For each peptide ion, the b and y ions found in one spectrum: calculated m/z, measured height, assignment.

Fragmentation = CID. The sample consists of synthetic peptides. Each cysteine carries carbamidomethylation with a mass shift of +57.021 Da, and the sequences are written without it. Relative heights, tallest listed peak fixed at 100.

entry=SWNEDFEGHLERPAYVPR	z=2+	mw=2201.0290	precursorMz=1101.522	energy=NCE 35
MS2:
371.240:1 y3
388.162:1 b3
517.204:1 b4
534.303:4 y4
605.341:1 y5
608.257:1 b10²⁺
619.344:3 y10²⁺
632.231:1 b5
647.854:40 y11²⁺
702.393:24 y6
750.829:1 b12²⁺
785.910:100 y13²⁺
799.355:2 b13²⁺
834.874:5 b14²⁺
843.423:16 y14²⁺
858.494:22 y7
907.945:6 y15²⁺
908.342:2 b7
916.405:6 b15²⁺
964.966:6 y16²⁺
965.364:6 b8
987.537:5 y8
1014.466:2 b17²⁺
1215.506:5 b10
1237.680:1 y10
1294.702:4 y11
1344.549:16 b11
1423.744:1 y12
1500.650:8 b12
1570.812:1 y13
1597.703:1 b13
1668.740:4 b14
1685.839:1 y14
1814.882:1 y15
1831.803:2 b15
1930.872:7 b16
END

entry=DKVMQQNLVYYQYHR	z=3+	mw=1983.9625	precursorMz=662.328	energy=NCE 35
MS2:
238.124:1 y3²⁺
244.129:7 b2
302.154:2 y4²⁺
312.178:8 y2
343.198:10 b3
383.685:9 y5²⁺
422.703:6 b7²⁺
465.217:42 y6²⁺
474.238:7 b4
475.241:27 y3
479.245:16 b8²⁺
514.751:13 y7²⁺
528.779:8 b9²⁺
571.293:7 y8²⁺
602.297:10 b5
603.300:38 y4
610.311:9 b10²⁺
628.315:12 y9²⁺
691.842:3 b11²⁺
692.344:10 y10²⁺
730.355:6 b6
756.373:8 y11²⁺
766.363:56 y5
821.893:80 y12²⁺
837.403:5 b13²⁺
844.398:20 b7
871.428:92 y13²⁺
905.933:9 b14²⁺
929.426:100 y6
935.475:1 y14²⁺
957.482:28 b8
1028.495:25 y7
1056.551:23 b9
1141.579:2 y8
1219.614:7 b10
1255.622:2 y9
1382.677:1 b11
1383.680:1 y10
1510.736:1 b12
1511.739:1 y11
1673.799:1 b13
END

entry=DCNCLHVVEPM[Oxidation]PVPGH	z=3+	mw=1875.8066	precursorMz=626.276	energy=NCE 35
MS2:
205.113:1 y4²⁺
213.098:1 y2
253.640:2 y5²⁺
276.065:3 b2
310.151:27 y3
327.157:4 y6²⁺
375.684:100 y7²⁺
390.108:1 b3
409.219:2 y4
440.205:3 y8²⁺
450.179:3 b7²⁺
499.713:8 b8²⁺
506.272:31 y5
539.273:4 y10²⁺
550.138:6 b4
564.234:16 b9²⁺
607.803:13 y11²⁺
612.760:9 b10²⁺
653.308:3 y6
663.223:2 b5
664.345:4 y12²⁺
686.278:25 b11²⁺
734.805:2 b12²⁺
744.360:4 y13²⁺
750.360:22 y7
784.339:9 b13²⁺
800.281:3 b6
801.382:18 y14²⁺
832.865:1 b14²⁺
861.376:7 b15²⁺
879.403:4 y8
881.397:2 y15²⁺
899.350:3 b7
978.471:1 y9
998.418:12 b8
1077.540:1 y10
1127.461:54 b9
1214.599:1 y11
1224.514:1 b10
1371.549:1 b11
1468.602:1 b12
END

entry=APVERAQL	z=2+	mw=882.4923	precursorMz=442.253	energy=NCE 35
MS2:
132.102:1 y1
169.097:9 b2
244.153:1 y4²⁺
260.160:2 y2
268.166:4 b3
277.158:1 b5²⁺
308.674:1 y5²⁺
312.677:1 b6²⁺
331.198:1 y3
358.208:8 y6²⁺
376.706:23 b7²⁺
397.208:5 b4
406.735:100 y7²⁺
487.299:6 y4
553.309:3 b5
616.341:19 y5
624.346:6 b6
715.410:27 y6
752.405:4 b7
812.462:2 y7
END

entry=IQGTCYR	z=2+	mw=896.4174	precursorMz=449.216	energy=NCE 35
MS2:
175.119:4 y1
242.150:29 b2
299.171:2 b3
300.134:1 y4²⁺
328.645:1 y5²⁺
338.182:2 y2
392.674:14 y6²⁺
400.219:2 b4
498.213:6 y3
560.250:1 b5
599.261:4 y4
656.282:100 y5
723.313:1 b6
784.341:3 y6
END

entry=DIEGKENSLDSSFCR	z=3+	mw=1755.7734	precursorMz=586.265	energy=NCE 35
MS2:
175.119:2 y1
229.118:20 b2
241.613:1 y3²⁺
272.142:1 b5²⁺
328.645:3 y5²⁺
335.150:10 y2
336.664:1 b6²⁺
358.161:8 b3
386.158:7 y6²⁺
393.685:1 b7²⁺
415.182:1 b4
437.201:6 b8²⁺
442.700:6 y7²⁺
482.218:37 y3
486.216:4 y8²⁺
493.743:29 b9²⁺
543.238:6 y9²⁺
543.277:6 b5
551.257:43 b10²⁺
569.250:24 y4
594.773:7 b11²⁺
607.759:1 y10²⁺
638.289:17 b12²⁺
656.282:30 y5
672.320:3 b6
700.317:22 y12²⁺
711.823:3 b13²⁺
764.838:100 y13²⁺
771.309:68 y6
786.363:2 b7
791.838:7 b14²⁺
821.380:1 y14²⁺
873.395:28 b8
884.393:3 y7
971.425:1 y8
986.479:7 b9
1101.506:2 b10
1188.538:1 b11
1275.570:1 b12
END

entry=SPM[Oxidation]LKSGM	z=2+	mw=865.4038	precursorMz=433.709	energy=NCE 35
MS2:
150.058:7 y1
185.092:13 b2
207.080:3 y2
268.149:8 y5²⁺
287.157:2 b5²⁺
294.112:7 y3
332.127:6 b3
341.667:44 y6²⁺
359.184:6 b7²⁺
390.193:100 y7²⁺
422.207:63 y4
445.212:7 b4
535.291:26 y5
573.307:6 b5
660.339:4 b6
682.326:35 y6
717.360:7 b7
779.379:1 y7
END

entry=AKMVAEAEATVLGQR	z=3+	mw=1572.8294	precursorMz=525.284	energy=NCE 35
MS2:
152.092:1 y2²⁺
166.094:1 b3²⁺
175.119:3 y1
200.139:4 b2
237.145:3 y4²⁺
251.146:2 b5²⁺
286.679:3 y5²⁺
303.178:7 y2
331.180:1 b3
337.203:3 y6²⁺
351.186:2 b7²⁺
360.199:100 y3
372.722:2 y7²⁺
415.707:6 b8²⁺
430.248:4 b4
437.243:2 y8²⁺
451.226:8 b9²⁺
473.283:87 y4
501.285:13 b5
501.750:13 b10²⁺
537.283:9 y10²⁺
551.284:76 b11²⁺
572.352:14 y5
607.826:89 b12²⁺
622.336:2 y12²⁺
630.328:9 b6
636.337:13 b13²⁺
673.399:15 y6
687.856:2 y13²⁺
700.366:10 b14²⁺
701.365:6 b7
744.436:4 y7
751.903:1 y14²⁺
830.408:3 b8
873.479:1 y8
901.445:4 b9
944.516:1 y9
1002.492:5 b10
1101.561:2 b11
1144.596:1 y11
END

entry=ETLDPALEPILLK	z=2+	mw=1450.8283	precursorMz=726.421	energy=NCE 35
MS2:
231.098:1 b2
260.197:2 y2
344.182:2 b3
373.281:3 y3
413.276:1 y7²⁺
448.794:1 y8²⁺
459.209:17 b4
486.365:1 y4
497.321:51 y9²⁺
554.834:8 y10²⁺
556.261:1 b5
583.418:26 y5
611.376:4 y11²⁺
627.298:3 b6
661.900:2 y12²⁺
712.460:35 y6
740.383:7 b7
825.544:21 y7
869.425:10 b8
896.582:5 y8
966.478:1 b9
993.634:100 y9
1079.562:2 b10
1108.661:16 y10
1192.646:2 b11
1221.745:5 y11
1305.730:4 b12
END